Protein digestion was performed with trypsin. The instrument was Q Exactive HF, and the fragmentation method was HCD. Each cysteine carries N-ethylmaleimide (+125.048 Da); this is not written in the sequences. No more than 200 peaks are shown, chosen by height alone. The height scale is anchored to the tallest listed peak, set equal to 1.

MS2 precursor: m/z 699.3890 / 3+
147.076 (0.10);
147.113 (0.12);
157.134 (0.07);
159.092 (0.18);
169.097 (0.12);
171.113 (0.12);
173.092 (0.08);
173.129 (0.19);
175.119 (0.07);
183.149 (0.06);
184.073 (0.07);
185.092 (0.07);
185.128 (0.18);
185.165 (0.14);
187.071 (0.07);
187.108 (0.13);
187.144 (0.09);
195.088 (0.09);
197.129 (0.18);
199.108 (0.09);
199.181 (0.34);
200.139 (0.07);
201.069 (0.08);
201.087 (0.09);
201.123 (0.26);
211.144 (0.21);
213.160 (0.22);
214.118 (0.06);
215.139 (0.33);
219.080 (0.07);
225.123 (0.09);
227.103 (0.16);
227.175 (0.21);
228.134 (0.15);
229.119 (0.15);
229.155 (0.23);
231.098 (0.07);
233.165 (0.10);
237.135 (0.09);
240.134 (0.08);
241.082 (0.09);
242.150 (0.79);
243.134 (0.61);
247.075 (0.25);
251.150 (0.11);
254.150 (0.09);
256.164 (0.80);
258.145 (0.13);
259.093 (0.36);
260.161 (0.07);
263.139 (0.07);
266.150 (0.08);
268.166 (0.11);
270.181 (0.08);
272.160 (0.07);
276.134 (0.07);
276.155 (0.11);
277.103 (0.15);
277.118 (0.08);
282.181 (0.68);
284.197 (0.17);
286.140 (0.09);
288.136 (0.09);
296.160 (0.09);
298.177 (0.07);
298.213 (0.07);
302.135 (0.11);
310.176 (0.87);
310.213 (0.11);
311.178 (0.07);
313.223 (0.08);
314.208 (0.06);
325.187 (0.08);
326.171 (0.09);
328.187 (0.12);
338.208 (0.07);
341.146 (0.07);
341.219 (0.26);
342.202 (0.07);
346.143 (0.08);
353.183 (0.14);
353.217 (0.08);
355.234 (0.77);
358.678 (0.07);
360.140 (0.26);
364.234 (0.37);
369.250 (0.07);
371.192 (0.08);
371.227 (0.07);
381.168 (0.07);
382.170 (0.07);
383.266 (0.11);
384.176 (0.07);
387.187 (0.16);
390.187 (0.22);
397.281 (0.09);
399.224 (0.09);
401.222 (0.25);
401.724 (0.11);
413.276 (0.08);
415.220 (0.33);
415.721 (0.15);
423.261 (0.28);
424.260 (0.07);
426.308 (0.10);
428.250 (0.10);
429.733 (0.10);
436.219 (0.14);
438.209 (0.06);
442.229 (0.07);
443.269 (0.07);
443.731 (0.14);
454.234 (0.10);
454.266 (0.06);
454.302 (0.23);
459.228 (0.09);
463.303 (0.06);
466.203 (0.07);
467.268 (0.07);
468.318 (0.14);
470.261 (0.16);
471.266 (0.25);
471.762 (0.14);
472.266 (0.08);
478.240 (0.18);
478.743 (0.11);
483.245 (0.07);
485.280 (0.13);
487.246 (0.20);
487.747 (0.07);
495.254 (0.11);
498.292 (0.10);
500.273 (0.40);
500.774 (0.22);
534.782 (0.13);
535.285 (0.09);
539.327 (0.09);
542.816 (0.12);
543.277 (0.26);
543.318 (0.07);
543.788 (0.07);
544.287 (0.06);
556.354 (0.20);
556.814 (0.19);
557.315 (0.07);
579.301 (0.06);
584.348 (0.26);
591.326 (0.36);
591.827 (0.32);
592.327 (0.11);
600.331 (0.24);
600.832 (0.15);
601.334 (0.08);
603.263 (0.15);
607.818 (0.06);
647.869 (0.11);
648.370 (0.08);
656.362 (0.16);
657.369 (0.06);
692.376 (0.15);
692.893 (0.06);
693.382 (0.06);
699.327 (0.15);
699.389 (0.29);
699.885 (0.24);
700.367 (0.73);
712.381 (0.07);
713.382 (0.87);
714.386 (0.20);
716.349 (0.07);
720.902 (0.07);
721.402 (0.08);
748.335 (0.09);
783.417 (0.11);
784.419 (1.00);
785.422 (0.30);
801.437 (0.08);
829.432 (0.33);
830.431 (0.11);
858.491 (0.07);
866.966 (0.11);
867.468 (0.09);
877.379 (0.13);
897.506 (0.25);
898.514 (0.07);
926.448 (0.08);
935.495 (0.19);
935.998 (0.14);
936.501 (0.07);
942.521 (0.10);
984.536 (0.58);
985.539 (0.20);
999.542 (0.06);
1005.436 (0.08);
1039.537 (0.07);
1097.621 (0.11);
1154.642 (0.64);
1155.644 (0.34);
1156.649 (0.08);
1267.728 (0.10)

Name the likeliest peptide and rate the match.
{"ILHVDNHIGISIAGLTADAR(+10)": "99%"}

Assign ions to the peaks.
185.128 -> y1 | 199.181 -> a2 | 227.175 -> b2 | 240.134 -> GIS-H2O internal | 242.150 -> IAG internal | 254.150 -> SIA-H2O internal | 256.164 -> y2 | 258.145 -> GIS internal | 263.139 -> y5-H2O²⁺ | 272.160 -> SIA internal | 284.197 -> IGI internal | 314.208 -> ISI internal | 353.183 -> y3-H2O | 355.234 -> IAGL internal | 364.234 -> b3 | 371.192 -> y3 | 371.227 -> IGIS internal | 415.220 -> b7²⁺ | 415.721 -> b7²⁺ iso1 | 442.229 -> y4 | 463.303 -> b4 | 466.203 -> HVDN internal | 500.273 -> b9²⁺ | 500.774 -> b9²⁺ iso1 | 543.277 -> y5 | 556.814 -> b10²⁺ | 557.315 -> b10²⁺ iso1 | 591.326 -> b11-H2O²⁺ | 591.827 -> b11-H2O²⁺ iso1 | 592.327 -> b11-H2O²⁺ iso2 | 600.331 -> b11²⁺ | 600.832 -> b11²⁺ iso1 | 601.334 -> b11²⁺ iso2 | 647.869 -> b12-H2O²⁺ | 648.370 -> b12-H2O²⁺ iso1 | 656.362 -> y6 | 657.369 -> y6 iso1 | 692.376 -> b6 | 693.382 -> b6 iso1 | 699.389 -> prec³⁺ | 713.382 -> y7 | 714.386 -> y7 iso1 | 720.902 -> b14²⁺ | 721.402 -> b14²⁺ iso1 | 784.419 -> y8 | 785.422 -> y8 iso1 | 801.437 -> a7 | 829.432 -> b7 | 830.431 -> b7 iso1 | 866.966 -> y17²⁺ | 867.468 -> y17²⁺ iso1 | 897.506 -> y9 | 898.514 -> y9 iso1 | 935.495 -> y18²⁺ | 935.998 -> y18²⁺ iso1 | 936.501 -> y18²⁺ iso2 | 942.521 -> b8 | 984.536 -> y10 | 985.539 -> y10 iso1 | 999.542 -> b9 | 1097.621 -> y11 | 1154.642 -> y12 | 1155.644 -> y12 iso1 | 1156.649 -> y12 iso2 | 1267.728 -> y13